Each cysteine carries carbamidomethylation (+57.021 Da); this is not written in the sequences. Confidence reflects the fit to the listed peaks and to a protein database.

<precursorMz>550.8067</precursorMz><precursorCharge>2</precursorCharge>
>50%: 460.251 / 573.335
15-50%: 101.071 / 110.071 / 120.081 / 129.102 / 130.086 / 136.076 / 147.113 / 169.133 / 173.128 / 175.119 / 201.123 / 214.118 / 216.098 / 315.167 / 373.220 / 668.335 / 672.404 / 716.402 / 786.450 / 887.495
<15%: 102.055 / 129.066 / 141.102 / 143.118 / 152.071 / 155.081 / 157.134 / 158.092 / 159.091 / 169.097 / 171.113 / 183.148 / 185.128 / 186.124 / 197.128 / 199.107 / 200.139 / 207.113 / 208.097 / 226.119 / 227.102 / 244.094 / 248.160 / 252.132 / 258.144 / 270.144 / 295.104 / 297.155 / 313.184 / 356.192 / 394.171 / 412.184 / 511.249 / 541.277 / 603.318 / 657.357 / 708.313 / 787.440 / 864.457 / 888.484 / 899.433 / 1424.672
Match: GGVTNVLSPTR
Posterior probability: 99%
Mods: none; Formula: C46H81N15O16; Calculated mass: 1099.5986 Da; Mass error: +0.3 ppm; Backbone bonds with an ion: 7 of 10; Protein's organism: Danio rerio
Peak identities: 175.119 -> y1; 373.220 -> y3; 460.251 -> y4; 573.335 -> y5; 672.404 -> y6; 786.450 -> y7; 887.495 -> y8; 214.118 -> b3; 315.167 -> b4; 158.092 -> y1-NH3; 356.192 -> y3-NH3; 297.155 -> b4-H2O; 412.184 -> b5-NH3; 511.249 -> b6-NH3; 186.124 -> a3; 258.144 -> int GVT

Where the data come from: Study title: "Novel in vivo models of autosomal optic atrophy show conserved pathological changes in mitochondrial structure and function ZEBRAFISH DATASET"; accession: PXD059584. The sample was sourced from Danio rerio. Experimental condition: material: larval heads. The sample was digested using trypsin. Source instrument: Q Exactive. Fragment m/z values are singly charged equivalents where a charge could be assigned, and as recorded otherwise.